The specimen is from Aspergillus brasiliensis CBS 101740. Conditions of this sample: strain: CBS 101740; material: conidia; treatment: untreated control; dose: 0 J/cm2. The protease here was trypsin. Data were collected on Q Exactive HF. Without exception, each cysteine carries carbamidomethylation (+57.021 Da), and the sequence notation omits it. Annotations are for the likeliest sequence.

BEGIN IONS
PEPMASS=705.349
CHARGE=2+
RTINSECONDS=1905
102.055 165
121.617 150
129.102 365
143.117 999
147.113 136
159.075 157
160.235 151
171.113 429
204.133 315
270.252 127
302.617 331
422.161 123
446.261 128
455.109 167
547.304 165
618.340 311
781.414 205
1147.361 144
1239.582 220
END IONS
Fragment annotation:
147.11  y1
204.13  y2
446.26  y4
547.30  y5
618.34  y6
781.41  y7
1239.58  y11
171.11  b2
129.10  y1-H2O
143.12  a2
102.06  Imm-E
Suggested sequence: AVENTNYATELGK
Match probability: 99%
PTMs: none; Calculated monoisotopic mass: 1408.6834 Da; Matched intensity: 72%; Backbone bonds with an ion: 7 of 12; Source protein: Fimbrin (ASPBRDRAFT_59044, A0A1L9U7G7); Position in protein: 475-487